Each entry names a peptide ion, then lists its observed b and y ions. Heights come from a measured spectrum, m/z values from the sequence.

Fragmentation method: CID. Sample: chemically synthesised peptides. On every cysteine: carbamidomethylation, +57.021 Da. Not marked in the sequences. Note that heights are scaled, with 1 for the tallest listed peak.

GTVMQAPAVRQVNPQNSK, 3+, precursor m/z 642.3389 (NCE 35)
[258.145,0.05] = b3+
[389.185,0.08] = b4+
[506.274,0.01] = b10++
[517.244,0.09] = b5+
[535.789,0.09] = y9++
[570.303,0.11] = b11++
[573.299,0.04] = y5+
[585.323,0.02] = y10++
[588.281,0.13] = b6+
[619.837,0.15] = b12++
[620.841,0.02] = y11++
[669.368,0.88] = y12++
[676.859,0.02] = b13++
[687.342,0.11] = y6+
[704.886,0.81] = y13++
[768.916,1.00] = y14++
[834.436,0.69] = y15++
[846.436,0.01] = b16++
[855.439,0.11] = b9+
[883.970,0.13] = y16++

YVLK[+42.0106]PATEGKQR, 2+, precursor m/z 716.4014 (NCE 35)
[263.139,0.06] = b2+
[357.713,0.01] = b6++
[376.223,0.04] = b3+
[431.272,0.01] = y3+
[443.741,0.03] = y8++
[488.294,0.05] = y4+
[501.269,0.03] = b9++
[528.793,0.11] = y9++
[546.329,0.11] = b4+
[585.336,0.18] = y10++
[617.337,0.02] = y5+
[634.870,0.02] = y11++
[789.421,0.02] = y7+
[886.474,1.00] = y8+
[1056.580,0.06] = y9+
[1169.664,0.05] = y10+

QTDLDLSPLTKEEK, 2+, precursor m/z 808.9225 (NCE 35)
[636.856,0.40] = y11++
[694.369,0.20] = y12++
[844.477,1.00] = y7+
[931.509,0.80] = y8+
[1044.594,0.60] = y9+
[1159.620,0.40] = y10+

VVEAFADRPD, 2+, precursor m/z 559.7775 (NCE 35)
[199.144,0.28] = b2+
[231.098,0.41] = y2+
[287.135,0.02] = y5++
[328.187,0.27] = b3+
[360.669,0.05] = y6++
[387.199,0.22] = y3+
[396.188,0.03] = y7++
[399.224,0.26] = b4+
[444.732,0.13] = b8++
[460.709,0.24] = y8++
[493.259,0.42] = b9++
[502.226,0.63] = y4+
[510.243,0.20] = y9++
[546.292,0.34] = b5+
[573.263,0.72] = y5+
[617.329,0.26] = b6+
[720.331,0.62] = y6+
[732.356,0.16] = b7+
[791.368,0.53] = y7+
[888.457,1.00] = b8+
[920.411,0.75] = y8+
[1019.479,0.01] = y9+

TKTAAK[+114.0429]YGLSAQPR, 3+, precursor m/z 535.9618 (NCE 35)
[175.119,0.03] = y1+
[200.619,0.01] = y3++
[201.621,0.02] = b4++
[230.150,0.14] = b2+
[272.172,0.23] = y2+
[279.653,0.04] = y5++
[331.198,0.04] = b3+
[336.195,0.05] = y6++
[358.208,0.08] = b6++
[364.706,0.02] = y7++
[400.230,0.28] = y3+
[402.235,0.08] = b4+
[439.740,0.19] = b7++
[446.238,0.09] = y8++
[468.251,0.17] = b8++
[471.267,0.45] = y4+
[473.272,0.29] = b5+
[524.793,1.00] = b9++
[558.299,1.00] = y5+
[567.307,0.09] = y9++
[568.309,0.31] = b10++
[602.825,0.07] = y10++
[603.828,0.22] = b11++
[638.344,0.11] = y11++
[667.857,0.31] = b12++
[671.383,0.19] = y6+
[688.868,0.65] = y12++
[715.410,0.14] = b6+
[716.383,0.06] = b13++
[728.405,0.31] = y7+
[752.915,0.03] = y13++
[878.473,0.06] = b7+
[891.468,0.07] = y8+
[935.495,0.04] = b8+
[1048.579,0.02] = b9+

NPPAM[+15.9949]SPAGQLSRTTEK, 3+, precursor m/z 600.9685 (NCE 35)
[212.103,0.03] = b2+
[510.278,0.01] = y9++
[594.323,0.03] = y11++
[637.839,0.04] = y12++
[711.313,0.07] = b7+
[721.384,0.01] = y6+
[746.875,0.15] = y14++
[763.375,0.06] = b15++
[795.401,1.00] = y15++
[827.896,0.01] = b16++
[843.928,0.02] = y16++

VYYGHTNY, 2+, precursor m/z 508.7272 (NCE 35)
[182.081,0.04] = y1+
[263.139,0.29] = b2+
[377.661,0.03] = y6++
[397.172,0.01] = y3+
[418.190,0.04] = b7++
[426.202,0.04] = b3+
[459.193,0.05] = y7++
[534.231,0.01] = y4+
[591.252,0.11] = y5+
[620.283,0.02] = b5+
[754.315,1.00] = y6+
[835.373,0.08] = b7+
[917.379,0.06] = y7+

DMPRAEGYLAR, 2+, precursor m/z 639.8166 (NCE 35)
[468.257,0.01] = y8++
[500.229,0.02] = b4+
[517.242,0.13] = b9++
[579.325,0.07] = y5+
[582.303,1.00] = y10++
[700.308,0.03] = b6+
[708.367,0.01] = y6+
[779.405,0.04] = y7+
[920.393,0.02] = b8+
[1033.477,0.02] = b9+
[1104.514,0.05] = b10+

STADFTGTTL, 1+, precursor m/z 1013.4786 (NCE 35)
[492.266,0.25] = y5+
[522.219,0.07] = b5+
[623.267,0.30] = b6+
[639.335,0.15] = y6+
[680.289,0.13] = b7+
[754.362,0.11] = y7+
[781.336,0.67] = b8+
[825.399,0.11] = y8+
[882.384,1.00] = b9+